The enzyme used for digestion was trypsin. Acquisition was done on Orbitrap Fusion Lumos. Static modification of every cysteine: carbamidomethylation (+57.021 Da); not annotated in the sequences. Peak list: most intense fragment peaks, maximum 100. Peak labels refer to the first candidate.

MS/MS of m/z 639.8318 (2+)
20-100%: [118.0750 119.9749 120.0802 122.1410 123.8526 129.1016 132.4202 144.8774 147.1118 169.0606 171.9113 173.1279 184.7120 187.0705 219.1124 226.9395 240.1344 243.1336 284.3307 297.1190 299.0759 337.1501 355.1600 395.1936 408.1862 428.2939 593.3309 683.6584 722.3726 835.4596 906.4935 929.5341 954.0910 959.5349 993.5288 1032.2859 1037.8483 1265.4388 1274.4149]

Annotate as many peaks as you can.
m/z 147.1118: y1+ +K
m/z 395.1936: y3+ +M[Oxidation]T
m/z 593.3309: y5+ +VV
m/z 722.3726: y6+ +E
m/z 835.4596: y7+ +L
m/z 906.4935: y8+ +A
m/z 993.5288: y9+ +S
m/z 187.0705: b2+ +EG
m/z 129.1016: y1-H2O+
m/z 169.0606: b2-H2O+
m/z 355.1600: b4-H2O+

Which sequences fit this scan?
EGVSALEVVM[Oxidation]TK, confident, 99%

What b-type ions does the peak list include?
b2.

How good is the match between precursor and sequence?
From the calculated m/z, 639.8341, an error of -3.6 ppm follows.

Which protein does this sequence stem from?
DNA gyrase subunit B (gyrB, A5FHP2), residues 90 to 101.

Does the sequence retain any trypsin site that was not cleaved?
None were missed.